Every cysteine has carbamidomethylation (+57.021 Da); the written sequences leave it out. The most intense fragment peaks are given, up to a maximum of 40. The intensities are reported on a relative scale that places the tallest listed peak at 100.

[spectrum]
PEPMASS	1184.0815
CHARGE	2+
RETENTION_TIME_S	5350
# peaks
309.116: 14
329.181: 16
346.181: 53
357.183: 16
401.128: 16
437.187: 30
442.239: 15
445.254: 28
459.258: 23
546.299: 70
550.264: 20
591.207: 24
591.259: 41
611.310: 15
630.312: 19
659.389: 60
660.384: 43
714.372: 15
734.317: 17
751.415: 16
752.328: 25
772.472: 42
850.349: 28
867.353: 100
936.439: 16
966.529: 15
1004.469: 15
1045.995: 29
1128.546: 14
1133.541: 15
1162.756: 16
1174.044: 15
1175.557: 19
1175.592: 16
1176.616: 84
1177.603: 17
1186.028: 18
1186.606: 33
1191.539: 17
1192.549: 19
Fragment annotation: 346.181 = y3 +NGR; 445.254 = y4 +V; 546.299 = y5 +T; 659.389 = y6 +L; 772.472 = y7 +I; 1176.616 = y10 +PCF; 1045.995 = y18(2+); 437.187 = b3 +LYC; 550.264 = b4 +L; 752.328 = b6 +SD; 867.353 = b7 +D; 1191.539 = b10 +PNL; 734.317 = b6-H2O; 1175.557 = precursor-NH3(2+); 1192.549 = b10 13C
ID: LYCLSDDPNLPCFILTVNGR (prob. 99%)
PTMs: only the fixed ones; Molecular formula: C104H163N27O32S2; Calculated monoisotopic mass: 2366.1399 Da; Bonds covered: 11 of 19; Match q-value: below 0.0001; Stretches of unproven order: L1-Y2, S5-D6, P8-L10, P11-F13, N18-R20

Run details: This sample is of Adineta vaga origin. Peptides were produced with trypsin as the protease. Source instrument: timsTOF Pro.